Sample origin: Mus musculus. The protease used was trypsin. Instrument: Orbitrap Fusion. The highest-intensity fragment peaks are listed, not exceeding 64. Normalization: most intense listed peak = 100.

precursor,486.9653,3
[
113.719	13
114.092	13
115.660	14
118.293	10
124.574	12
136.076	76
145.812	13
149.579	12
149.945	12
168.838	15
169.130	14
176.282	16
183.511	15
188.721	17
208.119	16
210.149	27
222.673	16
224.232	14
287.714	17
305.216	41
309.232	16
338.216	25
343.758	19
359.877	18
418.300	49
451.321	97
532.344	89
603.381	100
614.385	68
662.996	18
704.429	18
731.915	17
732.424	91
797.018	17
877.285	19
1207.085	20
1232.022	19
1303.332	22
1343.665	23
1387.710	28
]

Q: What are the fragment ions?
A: y1 = 451.321 | y2 = 614.385 | b1 = 418.300 | b2 = 532.344 | b3 = 603.381 | b4 = 732.424 | a4 = 704.429 | immonium Y = 136.076 | tag ion = 305.216

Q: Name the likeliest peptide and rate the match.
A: [TMTpro]-LNAELYK[TMTpro] (confidence 98%)

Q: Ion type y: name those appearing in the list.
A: y1 and y2.

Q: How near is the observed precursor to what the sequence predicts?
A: The theoretical m/z is 486.9652, which gives an error of +0.1 ppm.